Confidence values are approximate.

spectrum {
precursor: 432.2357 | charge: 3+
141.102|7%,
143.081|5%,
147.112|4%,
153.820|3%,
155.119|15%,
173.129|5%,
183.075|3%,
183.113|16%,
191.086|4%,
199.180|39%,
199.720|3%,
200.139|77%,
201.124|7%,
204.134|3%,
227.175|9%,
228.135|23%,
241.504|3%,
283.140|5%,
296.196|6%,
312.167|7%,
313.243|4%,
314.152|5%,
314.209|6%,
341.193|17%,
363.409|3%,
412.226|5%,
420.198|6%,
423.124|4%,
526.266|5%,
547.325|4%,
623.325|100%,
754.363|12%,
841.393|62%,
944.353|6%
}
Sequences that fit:
#1 NILISMPNAHGK (0.99)
Mods: none
Elemental formula: C56H95N17O16S
Monoisotopic mass: 1293.6863 Da
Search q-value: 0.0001
Protein match: Serine/threonine-protein kinase/endoribonuclease IRE1 (ERN1, O75460)
Protein positions: 693-704
Annotation: {"147.11": "y1 +K", "204.13": "y2 +G", "341.19": "y3 +H", "412.23": "y4 +A", "526.27": "y5 +N", "623.33": "y6 +P", "312.17": "y6 2+", "754.36": "y7 +M", "841.39": "y8 +S", "228.14": "b2 +NI", "200.14": "a2", "173.13": "internal IS-CO", "183.11": "internal IS-H2O", "199.18": "internal IL-CO", "201.12": "internal IS", "227.18": "internal IL", "283.14": "internal PNA", "296.20": "internal LIS-H2O", "314.21": "internal LIS", "420.20": "internal PNAH"}

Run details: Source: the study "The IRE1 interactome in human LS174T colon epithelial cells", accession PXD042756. Derived from Homo sapiens. Digestion: trypsin. Spectrometer: Q Exactive. Where isotope peaks gave a fragment's charge, it was converted to its singly charged m/z.